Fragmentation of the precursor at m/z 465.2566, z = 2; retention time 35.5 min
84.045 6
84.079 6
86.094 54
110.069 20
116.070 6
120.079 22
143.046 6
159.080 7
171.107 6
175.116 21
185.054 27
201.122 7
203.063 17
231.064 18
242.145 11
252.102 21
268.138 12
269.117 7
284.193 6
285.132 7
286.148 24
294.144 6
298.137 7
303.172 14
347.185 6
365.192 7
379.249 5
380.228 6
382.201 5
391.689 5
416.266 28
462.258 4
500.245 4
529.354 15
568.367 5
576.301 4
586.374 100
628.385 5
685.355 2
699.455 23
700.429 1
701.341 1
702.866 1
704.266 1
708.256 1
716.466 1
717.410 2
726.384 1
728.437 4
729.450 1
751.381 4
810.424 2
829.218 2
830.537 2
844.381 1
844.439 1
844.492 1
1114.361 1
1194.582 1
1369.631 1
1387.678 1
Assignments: y5 = 586.37, imm L/I = 86.09, y3 = 416.27, y2-17 = 286.15, y6 = 699.46, y1 = 175.12, b2 = 231.06, a2 = 203.06, y4 = 529.35, y2 = 303.17, imm Q-17 = 84.05
Peptide call: DDLGLIQR (very high, 99%)
PTMs: none; Formula: C39H68N12O14; Matched intensity: 54%; Observed mass: 928.499 Da; Residues the ladder does not order: none

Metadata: Proteins were digested with trypsin.